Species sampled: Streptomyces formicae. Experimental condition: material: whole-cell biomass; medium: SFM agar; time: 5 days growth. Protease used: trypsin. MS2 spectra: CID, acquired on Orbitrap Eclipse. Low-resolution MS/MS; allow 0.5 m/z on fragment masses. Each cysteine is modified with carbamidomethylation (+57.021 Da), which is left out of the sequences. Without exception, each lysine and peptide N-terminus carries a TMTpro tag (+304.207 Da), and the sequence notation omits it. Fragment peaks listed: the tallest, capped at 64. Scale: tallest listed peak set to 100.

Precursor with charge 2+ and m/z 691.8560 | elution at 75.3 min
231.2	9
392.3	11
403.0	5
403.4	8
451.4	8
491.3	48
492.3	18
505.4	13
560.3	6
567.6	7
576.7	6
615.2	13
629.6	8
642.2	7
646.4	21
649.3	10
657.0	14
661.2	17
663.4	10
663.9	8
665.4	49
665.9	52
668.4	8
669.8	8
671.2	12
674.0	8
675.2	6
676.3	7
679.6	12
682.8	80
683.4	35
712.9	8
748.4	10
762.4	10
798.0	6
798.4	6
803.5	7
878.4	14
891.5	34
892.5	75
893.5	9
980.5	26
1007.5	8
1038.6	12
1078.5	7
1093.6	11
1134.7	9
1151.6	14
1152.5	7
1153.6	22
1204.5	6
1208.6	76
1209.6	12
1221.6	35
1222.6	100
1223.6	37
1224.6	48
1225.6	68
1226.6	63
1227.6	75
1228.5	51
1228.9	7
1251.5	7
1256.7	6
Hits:
1. SIWCEIDR: 98%
Modified residues: only the fixed ones; Elemental formula: C54[13C]7H96N14[15N]2O18S; Monoisotopic mass: 1381.6985 Da; Precursor error: -0.7 ppm; Matched intensity: 19%; Bonds covered: 5 of 7; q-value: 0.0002; Organism: Streptomyces formicae; Observed mass: 1381.697 Da; Residues the ladder does not order: W3-E5
Fragment assignments: y3+ (403.4); y6+ (878.4); b1+ (392.3); b2+ (505.4); b5+ (980.5); b6+ (1093.6); b7+ (1208.6); a3+ (663.4); parent-H2O++ (682.8); b7+ iso1 (1209.6)